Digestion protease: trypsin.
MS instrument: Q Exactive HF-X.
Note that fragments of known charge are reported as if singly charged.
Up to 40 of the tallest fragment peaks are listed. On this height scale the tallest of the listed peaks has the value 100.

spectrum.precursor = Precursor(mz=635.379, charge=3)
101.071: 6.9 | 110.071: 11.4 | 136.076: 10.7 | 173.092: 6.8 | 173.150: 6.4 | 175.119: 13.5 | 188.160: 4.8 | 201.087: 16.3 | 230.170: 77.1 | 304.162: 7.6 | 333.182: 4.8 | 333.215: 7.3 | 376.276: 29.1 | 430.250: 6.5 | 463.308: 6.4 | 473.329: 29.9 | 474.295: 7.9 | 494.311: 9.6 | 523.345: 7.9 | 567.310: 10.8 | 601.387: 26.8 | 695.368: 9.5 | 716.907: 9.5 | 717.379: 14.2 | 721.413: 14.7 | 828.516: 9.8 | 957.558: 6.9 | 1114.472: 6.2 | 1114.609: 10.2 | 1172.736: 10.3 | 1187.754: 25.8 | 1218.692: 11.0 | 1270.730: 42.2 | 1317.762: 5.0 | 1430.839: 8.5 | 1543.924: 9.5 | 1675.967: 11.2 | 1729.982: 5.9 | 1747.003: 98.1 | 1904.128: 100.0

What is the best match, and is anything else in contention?
(+229.16)-MIQDSGK(+229.16)VNPK(+229.16)
Confidence in the match: high, 99%

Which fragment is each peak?
101.07 [imm. Q], 230.17 [tag ion], 333.22 [a1+], 376.28 [y1+], 473.33 [y2+], 474.30 [b2+], 601.39 [internal SGK(+229.16)V], 717.38 [b4+], 1187.75 [y7+], 1218.69 [b7+], 1317.76 [b8+], 1430.84 [y9+], 1543.92 [y10+], 1904.13 [p+]

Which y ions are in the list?
y1, y2, y7, y9 and y10.

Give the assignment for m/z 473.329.
Ion: y2+. m/z: 473.329. Corresponds to the last 2 residues (PK), charge 1+.

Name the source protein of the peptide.
Dedicator of cytokinesis protein 9 (DOCK9, Q9BZ29), residues 1847 to 1857.

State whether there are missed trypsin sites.
1, located after K7.